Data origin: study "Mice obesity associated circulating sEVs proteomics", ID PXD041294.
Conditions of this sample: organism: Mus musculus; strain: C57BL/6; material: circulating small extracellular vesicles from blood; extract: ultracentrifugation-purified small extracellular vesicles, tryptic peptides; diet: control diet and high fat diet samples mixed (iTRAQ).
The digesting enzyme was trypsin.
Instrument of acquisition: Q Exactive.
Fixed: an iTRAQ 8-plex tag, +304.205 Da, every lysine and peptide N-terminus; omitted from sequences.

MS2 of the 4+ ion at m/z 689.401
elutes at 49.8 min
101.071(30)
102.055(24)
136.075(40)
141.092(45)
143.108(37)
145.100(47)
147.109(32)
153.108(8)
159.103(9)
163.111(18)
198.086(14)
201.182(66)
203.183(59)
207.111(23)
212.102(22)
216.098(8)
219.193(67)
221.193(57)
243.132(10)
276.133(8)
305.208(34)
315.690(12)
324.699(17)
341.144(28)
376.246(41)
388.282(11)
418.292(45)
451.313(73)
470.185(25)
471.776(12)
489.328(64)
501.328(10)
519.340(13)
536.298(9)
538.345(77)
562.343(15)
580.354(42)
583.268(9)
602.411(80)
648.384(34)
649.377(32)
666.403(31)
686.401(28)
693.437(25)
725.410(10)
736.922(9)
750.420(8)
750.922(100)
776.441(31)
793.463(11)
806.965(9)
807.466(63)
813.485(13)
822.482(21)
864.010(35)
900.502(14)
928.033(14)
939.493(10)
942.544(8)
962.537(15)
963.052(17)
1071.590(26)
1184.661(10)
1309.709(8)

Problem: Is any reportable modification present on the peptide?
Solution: Nope.

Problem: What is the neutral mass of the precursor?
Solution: The calculation (m/z − 1.00728) × 4 returns 2753.575 Da.

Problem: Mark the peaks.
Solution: y(1) = 451.313, y(2) = 538.345, y(3) = 666.403, y(5) = 900.502, b(1) = 418.292, b(2) = 519.340, b(3) = 648.384, b(4) = 776.441, b(5) = 939.493, b(6)++ = 686.401, b(7)++ = 750.922, b(8)++ = 807.466, b(9)++ = 864.010, b(10)++ = 928.033, y(3)-NH3 = 649.377, y(3)-H2O++ = 324.699, b(2)-H2O = 501.328, b(11)-H2O++ = 962.537, internal YKE = 725.410, imm. Q = 101.071, imm. E = 102.055, imm. Y = 136.075, intact tag = 305.208

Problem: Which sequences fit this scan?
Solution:
- LTEQYKELLQSFQSK, 99%